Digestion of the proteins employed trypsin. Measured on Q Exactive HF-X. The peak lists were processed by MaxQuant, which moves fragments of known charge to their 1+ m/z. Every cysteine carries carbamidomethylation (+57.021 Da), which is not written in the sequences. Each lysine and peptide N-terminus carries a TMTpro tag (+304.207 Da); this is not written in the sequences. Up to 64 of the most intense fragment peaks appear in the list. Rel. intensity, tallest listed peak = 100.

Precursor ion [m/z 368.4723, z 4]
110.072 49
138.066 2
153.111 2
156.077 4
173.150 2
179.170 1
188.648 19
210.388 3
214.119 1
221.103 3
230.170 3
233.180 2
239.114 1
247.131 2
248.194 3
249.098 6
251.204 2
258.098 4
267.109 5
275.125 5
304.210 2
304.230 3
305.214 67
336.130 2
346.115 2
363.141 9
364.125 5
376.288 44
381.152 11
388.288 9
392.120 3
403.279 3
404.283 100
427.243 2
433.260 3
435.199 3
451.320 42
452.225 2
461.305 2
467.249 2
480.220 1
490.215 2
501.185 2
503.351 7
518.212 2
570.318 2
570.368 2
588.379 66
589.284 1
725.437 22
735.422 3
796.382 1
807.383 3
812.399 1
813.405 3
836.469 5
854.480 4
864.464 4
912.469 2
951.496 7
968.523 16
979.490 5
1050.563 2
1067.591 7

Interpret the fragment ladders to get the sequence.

The precursor sits at m/z 368.4723 with charge 4+, so the neutral mass is 1469.860 Da.

Take water plus a proton (19.018) as the start and read the y series from the C-terminus:
y1 451.320: +432.302 = K(+304.21)
y2 588.379: +137.059 = H
y3 725.437: +137.058 = H
y4 854.480: +129.043 = E
y5 968.523: +114.043 = N
y6 1067.591: +99.068 = V
Remainder from the last y ion to MH+: 403.28 = V with the terminal +304.21

b ions: N-terminus first, starting mass one proton (1.007):
b1 404.283: +403.276 = V with the terminal +304.21
b2 503.351: +99.068 = V

The peptide comes out as VVNEHHK, calculated mass 1469.860 Da.

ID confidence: high
Ions assigned: 110.07 = H immonium, 214.12 = int. VN, 239.11 = int. EH-CO, 247.13 = int. HH-CO, 249.10 = int. EH-H2O, 267.11 = int. EH, 275.13 = int. HH, 305.21 = intact tag, 363.14 = int. NEH-H2O, 376.29 = a(1), 381.15 = int. NEH, 404.28 = b(1), 451.32 = y(1), 480.22 = int. VNEH, 503.35 = b(2), 518.21 = int. NEHH, 570.37 = y(2)-H2O, 588.38 = y(2), 725.44 = y(3), 836.47 = y(4)-H2O, 854.48 = y(4), 951.50 = y(5)-NH3, 968.52 = y(5), 1050.56 = y(6)-NH3, 1067.59 = y(6)